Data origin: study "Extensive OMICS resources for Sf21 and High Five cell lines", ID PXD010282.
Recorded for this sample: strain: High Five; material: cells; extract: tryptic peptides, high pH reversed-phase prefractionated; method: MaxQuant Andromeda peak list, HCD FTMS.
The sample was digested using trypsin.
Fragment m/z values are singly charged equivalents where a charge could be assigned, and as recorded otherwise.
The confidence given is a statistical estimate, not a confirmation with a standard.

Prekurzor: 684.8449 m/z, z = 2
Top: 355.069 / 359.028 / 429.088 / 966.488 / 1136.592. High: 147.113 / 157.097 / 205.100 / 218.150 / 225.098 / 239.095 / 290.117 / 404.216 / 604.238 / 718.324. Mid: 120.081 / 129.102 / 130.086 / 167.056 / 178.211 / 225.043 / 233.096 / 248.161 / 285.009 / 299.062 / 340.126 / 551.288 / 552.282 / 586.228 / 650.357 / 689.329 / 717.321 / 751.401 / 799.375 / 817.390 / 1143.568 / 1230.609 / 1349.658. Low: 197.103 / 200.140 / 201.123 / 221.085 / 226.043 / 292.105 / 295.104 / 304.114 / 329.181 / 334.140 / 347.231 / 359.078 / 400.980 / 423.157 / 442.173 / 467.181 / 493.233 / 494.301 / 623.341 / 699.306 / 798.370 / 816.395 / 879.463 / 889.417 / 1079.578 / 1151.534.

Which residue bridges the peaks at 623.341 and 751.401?
A difference of 128.060 is observed; it matches glutamine (Q), residue mass 128.059.

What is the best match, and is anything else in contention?
TMGLSQQEFVTK (0.99)

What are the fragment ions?
y1 147.113, y2 248.161, y3 347.231, y4 494.301, y5 623.341, y6 751.401, y7 879.463, y8 966.488, y9 1079.578, y10 1136.592, b2 233.096, b3 290.117, y1-H2O 129.102, y1-NH3 130.086, a2 205.100, internal-LSQ 329.181, imm(F) 120.081

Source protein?
VPS35 endosomal protein-sorting factor-like (LOC118267305, A0A9R0E448, Spodoptera frugiperda), residues 146 to 157 (shared; other genes: 2).

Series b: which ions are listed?
b2 and b3.

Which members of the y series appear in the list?
y1, y2, y3, y4, y5, y6, y7, y8, y9 and y10.